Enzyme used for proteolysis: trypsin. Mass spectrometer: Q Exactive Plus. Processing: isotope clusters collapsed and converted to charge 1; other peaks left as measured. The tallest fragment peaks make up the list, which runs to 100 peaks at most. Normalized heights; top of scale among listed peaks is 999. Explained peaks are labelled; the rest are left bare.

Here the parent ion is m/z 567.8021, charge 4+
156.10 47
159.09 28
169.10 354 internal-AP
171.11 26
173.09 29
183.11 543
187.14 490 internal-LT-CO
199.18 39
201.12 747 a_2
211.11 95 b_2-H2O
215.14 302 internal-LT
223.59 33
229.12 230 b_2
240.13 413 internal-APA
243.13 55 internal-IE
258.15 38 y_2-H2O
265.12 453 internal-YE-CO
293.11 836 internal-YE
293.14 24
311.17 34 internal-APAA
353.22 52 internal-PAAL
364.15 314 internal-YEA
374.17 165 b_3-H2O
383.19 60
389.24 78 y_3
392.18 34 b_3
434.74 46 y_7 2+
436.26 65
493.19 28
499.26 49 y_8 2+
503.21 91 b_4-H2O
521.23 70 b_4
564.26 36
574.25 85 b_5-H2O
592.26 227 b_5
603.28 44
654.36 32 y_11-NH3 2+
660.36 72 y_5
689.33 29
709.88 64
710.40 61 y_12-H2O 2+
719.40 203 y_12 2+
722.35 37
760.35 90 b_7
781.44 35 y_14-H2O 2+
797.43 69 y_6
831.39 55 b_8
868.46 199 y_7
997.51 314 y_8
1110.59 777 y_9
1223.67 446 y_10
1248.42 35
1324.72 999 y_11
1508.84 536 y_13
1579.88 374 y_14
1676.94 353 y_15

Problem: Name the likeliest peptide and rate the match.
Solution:
  EVYEAPAALTIIEAHRDLEK | 99%